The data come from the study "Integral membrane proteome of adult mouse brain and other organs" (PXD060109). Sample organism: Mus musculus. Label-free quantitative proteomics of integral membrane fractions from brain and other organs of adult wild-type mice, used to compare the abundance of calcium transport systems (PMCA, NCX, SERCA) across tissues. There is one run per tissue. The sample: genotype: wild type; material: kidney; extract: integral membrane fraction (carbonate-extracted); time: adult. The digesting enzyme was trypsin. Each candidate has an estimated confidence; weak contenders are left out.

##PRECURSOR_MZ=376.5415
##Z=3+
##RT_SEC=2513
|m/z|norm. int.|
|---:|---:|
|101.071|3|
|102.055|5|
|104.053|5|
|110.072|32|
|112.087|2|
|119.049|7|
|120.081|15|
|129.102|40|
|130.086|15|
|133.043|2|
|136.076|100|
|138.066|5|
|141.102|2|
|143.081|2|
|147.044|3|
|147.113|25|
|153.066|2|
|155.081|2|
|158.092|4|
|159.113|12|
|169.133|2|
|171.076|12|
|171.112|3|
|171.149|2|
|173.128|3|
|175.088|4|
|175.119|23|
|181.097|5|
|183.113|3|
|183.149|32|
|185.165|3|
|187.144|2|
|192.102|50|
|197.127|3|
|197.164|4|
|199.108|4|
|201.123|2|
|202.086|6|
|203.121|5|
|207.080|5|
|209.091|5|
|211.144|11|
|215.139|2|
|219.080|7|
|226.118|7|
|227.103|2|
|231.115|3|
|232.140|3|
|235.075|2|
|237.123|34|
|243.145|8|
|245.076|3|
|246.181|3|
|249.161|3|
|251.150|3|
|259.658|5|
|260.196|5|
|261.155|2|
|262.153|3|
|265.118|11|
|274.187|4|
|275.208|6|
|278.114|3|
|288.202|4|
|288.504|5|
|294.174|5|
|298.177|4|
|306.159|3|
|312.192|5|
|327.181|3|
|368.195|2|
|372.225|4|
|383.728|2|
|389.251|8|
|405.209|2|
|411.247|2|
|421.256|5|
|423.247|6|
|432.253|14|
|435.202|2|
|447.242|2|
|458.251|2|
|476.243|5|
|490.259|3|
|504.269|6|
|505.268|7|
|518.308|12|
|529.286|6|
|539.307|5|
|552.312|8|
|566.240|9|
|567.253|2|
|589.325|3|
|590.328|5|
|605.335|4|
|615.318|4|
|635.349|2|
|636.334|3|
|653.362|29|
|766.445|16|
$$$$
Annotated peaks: Imm-Y 136.076, y1-H2O 129.102, a2 237.123, y5 653.362, y1 147.113, y6 766.445, y1-NH3 130.086, y7++ 432.253, b2 265.118, y4 552.312, y3 389.251, y2 275.208, y7-H2O++ 423.247, int(TPL) 312.192, y7+++ 288.504, y3-NH3 372.225, y5-NH3 636.334, y5++ 327.181, y5-H2O 635.349, y6++ 383.728
Likeliest peptide: YTPLTYNKK, very high, 99%
Modifications: none
Formula: C53H82N12O15
Calculated monoisotopic mass: 1126.6023 Da
Precursor mass error: +0.4 ppm
Share of listed intensity explained: 42%
Bond coverage: 7 of 8
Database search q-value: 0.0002
From protein: Sodium- and chloride-dependent GABA transporter 2 (Slc6a13, P31649)
Species: Mus musculus
Precursor neutral mass: 1126.603 Da
Order taken from the database: Y1-T2